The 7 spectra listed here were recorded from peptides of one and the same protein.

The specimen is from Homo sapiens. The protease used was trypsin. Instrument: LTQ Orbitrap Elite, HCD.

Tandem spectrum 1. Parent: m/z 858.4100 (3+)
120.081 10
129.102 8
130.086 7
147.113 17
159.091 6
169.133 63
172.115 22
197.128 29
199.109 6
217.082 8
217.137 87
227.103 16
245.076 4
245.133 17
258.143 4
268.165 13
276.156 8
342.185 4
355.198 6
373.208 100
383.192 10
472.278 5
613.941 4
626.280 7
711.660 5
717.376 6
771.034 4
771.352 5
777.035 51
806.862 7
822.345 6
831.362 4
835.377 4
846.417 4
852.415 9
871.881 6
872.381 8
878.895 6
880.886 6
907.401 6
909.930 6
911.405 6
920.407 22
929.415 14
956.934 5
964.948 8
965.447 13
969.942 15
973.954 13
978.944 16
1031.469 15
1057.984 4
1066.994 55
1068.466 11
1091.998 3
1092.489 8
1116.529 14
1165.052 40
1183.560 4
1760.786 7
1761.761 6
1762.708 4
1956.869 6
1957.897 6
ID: MLPVADQDQC[Carbamidomethyl]IRHYEGSTVPEK
Assignment confidence: near certain
Fragment matches: y1-H2O at 129.102 | y1-NH3 at 130.086 | y1 at 147.113 | internal PV-CO at 169.133 | internal PV at 197.128 | internal PE-CO at 199.109 | a2 at 217.137 | internal PE at 227.103 | b2 at 245.133 | y2-H2O at 258.143 | internal PVA at 268.165 | y2 at 276.156 | b3 at 342.185 | y3-H2O at 355.198 | y3 at 373.208 | internal PVAD at 383.192 | y4 at 472.278 | internal PVADQD at 626.280 | y7 at 717.376 | y20^3+ at 777.035 | y8 at 846.417 | y14^2+ at 852.415 | y15^2+ at 909.930 | b15-NH3^2+ at 920.407 | y16-H2O^2+ at 964.948 | y16-NH3^2+ at 965.447 | y16^2+ at 973.954 | y17^2+ at 1031.469 | y18-H2O^2+ at 1057.984 | y18^2+ at 1066.994 | b19-H2O^2+ at 1091.998 | b19-NH3^2+ at 1092.489 | y19^2+ at 1116.529 | y20^2+ at 1165.052

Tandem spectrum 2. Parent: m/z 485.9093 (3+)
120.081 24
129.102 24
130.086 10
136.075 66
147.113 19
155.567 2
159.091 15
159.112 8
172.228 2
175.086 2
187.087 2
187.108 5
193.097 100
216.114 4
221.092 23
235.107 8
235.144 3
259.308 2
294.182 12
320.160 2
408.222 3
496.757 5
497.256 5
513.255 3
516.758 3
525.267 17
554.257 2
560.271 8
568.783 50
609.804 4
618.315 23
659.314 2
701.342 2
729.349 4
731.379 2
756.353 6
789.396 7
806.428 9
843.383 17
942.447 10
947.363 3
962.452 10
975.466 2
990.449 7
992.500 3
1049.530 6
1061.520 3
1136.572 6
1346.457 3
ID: GYVSGWGRNANFK
Assignment confidence: near certain
Fragment matches: F immonium at 120.081 | y1-H2O at 129.102 | y1-NH3 at 130.086 | Y immonium at 136.075 | y1 at 147.113 | W immonium at 159.091 | internal VS-CO at 159.112 | internal VS at 187.108 | a2 at 193.097 | b2 at 221.092 | y2 at 294.182 | b3 at 320.160 | y3 at 408.222 | y8^2+ at 496.757 | y8^2+ M+1 at 497.256 | y9-NH3^2+ at 516.758 | y9^2+ at 525.267 | y10-NH3^2+ at 560.271 | y10^2+ at 568.783 | y11-NH3^2+ at 609.804 | y11^2+ at 618.315 | y7-NH3 at 789.396 | y7 at 806.428 | y8-NH3 at 975.466 | y8 at 992.500 | y9 at 1049.530 | y10 at 1136.572

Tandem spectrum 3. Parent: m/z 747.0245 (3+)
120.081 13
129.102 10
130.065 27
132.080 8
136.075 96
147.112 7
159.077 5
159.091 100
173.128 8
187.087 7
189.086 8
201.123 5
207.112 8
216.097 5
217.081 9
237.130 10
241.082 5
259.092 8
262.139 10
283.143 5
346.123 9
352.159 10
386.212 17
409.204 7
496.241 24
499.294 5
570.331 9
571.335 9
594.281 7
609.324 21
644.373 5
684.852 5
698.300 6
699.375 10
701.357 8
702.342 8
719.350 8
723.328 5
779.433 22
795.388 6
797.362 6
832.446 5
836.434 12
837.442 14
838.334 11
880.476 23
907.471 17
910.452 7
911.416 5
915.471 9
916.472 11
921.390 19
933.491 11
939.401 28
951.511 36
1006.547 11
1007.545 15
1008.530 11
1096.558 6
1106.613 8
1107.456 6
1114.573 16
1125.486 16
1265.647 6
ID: VHDLEEDTWYATGILSFDK
Assignment confidence: near certain
Fragment matches: F immonium at 120.081 | y1-H2O at 129.102 | Y immonium at 136.075 | y1 at 147.112 | internal TG at 159.077 | W immonium at 159.091 | internal LS-CO at 173.128 | internal DT-CO at 189.086 | internal LS at 201.123 | internal DT at 217.081 | b2 at 237.130 | internal EE-H2O at 241.082 | internal EE at 259.092 | y2 at 262.139 | internal EDT at 346.123 | b3 at 352.159 | y3 at 409.204 | y4 at 496.241 | b5 at 594.281 | y5 at 609.324 | y12^2+ at 701.357 | b6 at 723.328 | y7 at 779.433 | y8 at 880.476 | b8-H2O at 921.390 | y9-H2O at 933.491 | b8 at 939.401 | y9 at 951.511 | y10-H2O at 1096.558 | b9-H2O at 1107.456 | y10 at 1114.573 | b9 at 1125.486

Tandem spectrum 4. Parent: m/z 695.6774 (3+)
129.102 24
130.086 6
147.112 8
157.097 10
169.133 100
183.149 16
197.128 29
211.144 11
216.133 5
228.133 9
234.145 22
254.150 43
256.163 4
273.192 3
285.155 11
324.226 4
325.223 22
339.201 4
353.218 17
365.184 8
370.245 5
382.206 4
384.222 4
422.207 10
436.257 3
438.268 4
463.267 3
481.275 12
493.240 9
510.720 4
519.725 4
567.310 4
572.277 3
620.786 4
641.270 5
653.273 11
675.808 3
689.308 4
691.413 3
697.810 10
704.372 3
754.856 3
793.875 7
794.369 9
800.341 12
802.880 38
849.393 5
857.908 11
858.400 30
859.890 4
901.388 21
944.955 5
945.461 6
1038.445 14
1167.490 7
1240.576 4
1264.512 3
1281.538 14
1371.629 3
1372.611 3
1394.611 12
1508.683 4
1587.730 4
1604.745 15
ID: PVGVQPILNEHTFC[Carbamidomethyl]AGMSK
Assignment confidence: near certain
Fragment matches: y1-H2O at 129.102 | y1-NH3 at 130.086 | y1 at 147.112 | internal VG at 157.097 | a2 at 169.133 | internal PI-CO at 183.149 | b2 at 197.128 | internal PI at 211.144 | y2-H2O at 216.133 | internal VQ at 228.133 | y2 at 234.145 | b3 at 254.150 | internal VGV at 256.163 | internal GVQ at 285.155 | internal PIL at 324.226 | a4 at 325.223 | internal QPI at 339.201 | b4 at 353.218 | y3 at 365.184 | internal GVQP at 382.206 | internal VGVQ at 384.222 | y4 at 422.207 | internal VQPI at 438.268 | b5-H2O at 463.267 | b5 at 481.275 | y5 at 493.240 | y9-H2O^2+ at 510.720 | y9^2+ at 519.725 | internal PILNE at 567.310 | y11^2+ at 641.270 | y6 at 653.273 | y12-NH3^2+ at 689.308 | b7 at 691.413 | y12^2+ at 697.810 | internal PILNEH at 704.372 | y14-H2O^2+ at 793.875 | y14-NH3^2+ at 794.369 | y7 at 800.341 | y14^2+ at 802.880 | y15-H2O^2+ at 857.908 | y15-NH3^2+ at 858.400 | y8 at 901.388 | y17^2+ at 944.955 | y17^2+ M+1 at 945.461 | y9 at 1038.445 | y10 at 1167.490 | y11-NH3 at 1264.512 | y11 at 1281.538 | y12 at 1394.611 | y14-NH3 at 1587.730 | y14 at 1604.745

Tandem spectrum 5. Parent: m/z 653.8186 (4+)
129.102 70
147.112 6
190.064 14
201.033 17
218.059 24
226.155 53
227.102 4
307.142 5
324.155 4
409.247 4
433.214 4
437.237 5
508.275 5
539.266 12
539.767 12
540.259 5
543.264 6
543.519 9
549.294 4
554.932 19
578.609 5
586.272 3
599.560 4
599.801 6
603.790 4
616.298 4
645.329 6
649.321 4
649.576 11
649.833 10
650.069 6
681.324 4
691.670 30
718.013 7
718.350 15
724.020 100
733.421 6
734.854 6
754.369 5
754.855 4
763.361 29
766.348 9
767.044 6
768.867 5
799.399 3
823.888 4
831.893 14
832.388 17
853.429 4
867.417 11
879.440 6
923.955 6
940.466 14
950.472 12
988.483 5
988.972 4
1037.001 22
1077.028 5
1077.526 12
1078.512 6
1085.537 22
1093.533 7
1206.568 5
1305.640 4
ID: GC[Carbamidomethyl]PKPPEIAHGYVEHSVRYQC[Carbamidomethyl]K
Assignment confidence: near certain
Fragment matches: y1-H2O at 129.102 | y1 at 147.112 | a2 at 190.064 | b2 at 218.059 | internal PK at 226.155 | internal PE at 227.102 | y2 at 307.142 | internal PPE at 324.155 | internal PPEI at 437.237 | internal PPEIA at 508.275 | y8^2+ at 539.266 | y8^2+ M+1 at 539.767 | b5 at 540.259 | y13^3+ at 554.932 | y14^3+ at 578.609 | y9^2+ at 603.790 | y15^3+ at 616.298 | precursor-H2O^4+ at 649.321 | precursor-H2O^4+ M+1 at 649.576 | y17^3+ at 691.670 | y18^3+ at 724.020 | y11^2+ at 734.854 | y5 at 754.369 | y12-NH3^2+ at 754.855 | y12^2+ at 763.361 | b7 at 766.348 | y13^2+ at 831.893 | y13^2+ M+1 at 832.388 | y6 at 853.429 | y14^2+ at 867.417 | b8 at 879.440 | y15^2+ at 923.955 | y7 at 940.466 | b9 at 950.472 | y16^2+ at 988.483 | y17^2+ at 1037.001 | y8 at 1077.526 | y18^2+ at 1085.537 | y9 at 1206.568 | y10 at 1305.640

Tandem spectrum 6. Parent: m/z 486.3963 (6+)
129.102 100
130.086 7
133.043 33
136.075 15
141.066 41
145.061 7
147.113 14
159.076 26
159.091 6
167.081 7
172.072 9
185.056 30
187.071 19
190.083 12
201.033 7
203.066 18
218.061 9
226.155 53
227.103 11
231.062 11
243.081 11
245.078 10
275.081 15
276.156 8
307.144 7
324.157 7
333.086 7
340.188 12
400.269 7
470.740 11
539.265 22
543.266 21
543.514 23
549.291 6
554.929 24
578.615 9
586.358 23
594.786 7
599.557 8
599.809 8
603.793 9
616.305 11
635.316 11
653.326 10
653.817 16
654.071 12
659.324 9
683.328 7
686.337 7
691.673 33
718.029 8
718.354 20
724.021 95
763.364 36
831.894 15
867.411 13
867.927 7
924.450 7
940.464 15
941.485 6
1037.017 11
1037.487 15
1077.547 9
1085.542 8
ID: ADDGC[Carbamidomethyl]PKPPEIAHGYVEHSVRYQC[Carbamidomethyl]K
Assignment confidence: near certain
Fragment matches: y1-H2O at 129.102 | y1-NH3 at 130.086 | C(cam) immonium at 133.043 | Y immonium at 136.075 | y1 at 147.113 | a2 at 159.076 | b2 at 187.071 | internal DD-CO at 203.066 | internal GC[Carbamidomethyl] at 218.061 | internal PK at 226.155 | internal PE at 227.103 | internal DD at 231.062 | y2 at 307.144 | internal PPE at 324.157 | internal DGC[Carbamidomethyl] at 333.086 | internal PEI at 340.188 | y7^2+ at 470.740 | y8^2+ at 539.265 | y13^3+ at 554.929 | y14^3+ at 578.615 | y9-H2O^2+ at 594.786 | y9^2+ at 603.793 | y15^3+ at 616.305 | y10^2+ at 653.326 | y16^3+ at 659.324 | y17^3+ at 691.673 | y18^3+ at 724.021 | y12^2+ at 763.364 | y13^2+ at 831.894 | y14^2+ at 867.411 | y7 at 940.464 | y17^2+ at 1037.017 | y8 at 1077.547 | y18^2+ at 1085.542

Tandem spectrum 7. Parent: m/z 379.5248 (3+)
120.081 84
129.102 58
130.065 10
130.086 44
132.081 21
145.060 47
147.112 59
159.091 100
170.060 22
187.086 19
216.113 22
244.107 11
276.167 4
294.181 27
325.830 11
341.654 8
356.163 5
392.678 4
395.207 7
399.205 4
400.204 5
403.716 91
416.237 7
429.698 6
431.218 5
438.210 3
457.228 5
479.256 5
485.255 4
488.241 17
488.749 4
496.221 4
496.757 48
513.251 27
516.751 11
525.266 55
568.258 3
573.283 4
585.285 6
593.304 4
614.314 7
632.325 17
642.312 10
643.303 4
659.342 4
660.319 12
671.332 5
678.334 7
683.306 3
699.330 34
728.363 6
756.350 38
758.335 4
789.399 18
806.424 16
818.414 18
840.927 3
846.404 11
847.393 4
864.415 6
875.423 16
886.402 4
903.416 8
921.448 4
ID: SGWGRNANFK
Assignment confidence: near certain
Fragment matches: F immonium at 120.081 | y1-H2O at 129.102 | y1-NH3 at 130.086 | b2 at 145.060 | y1 at 147.112 | W immonium at 159.091 | internal GW-CO at 216.113 | internal GW at 244.107 | y2 at 294.181 | y7-NH3^2+ at 395.207 | y7^2+ at 403.716 | internal GWGR at 457.228 | y4 at 479.256 | y8-NH3^2+ at 488.241 | y8^2+ at 496.757 | y9-NH3^2+ at 516.751 | y9^2+ at 525.266 | y5 at 593.304 | y7-NH3 at 789.399 | y7 at 806.424

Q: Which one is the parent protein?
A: Haptoglobin (HP, P00738).

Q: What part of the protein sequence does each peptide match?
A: ADDGCPKPPEIAHGYVEHSVRYQCK (29-53), GCPKPPEIAHGYVEHSVRYQCK (32-53), GYVSGWGRNANFK (279-291), SGWGRNANFK (282-291), MLPVADQDQCIRHYEGSTVPEK (300-321), PVGVQPILNEHTFCAGMSK (327-345), VHDLEEDTWYATGILSFDK (361-379).

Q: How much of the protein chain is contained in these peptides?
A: 98 out of 406 residues (24%).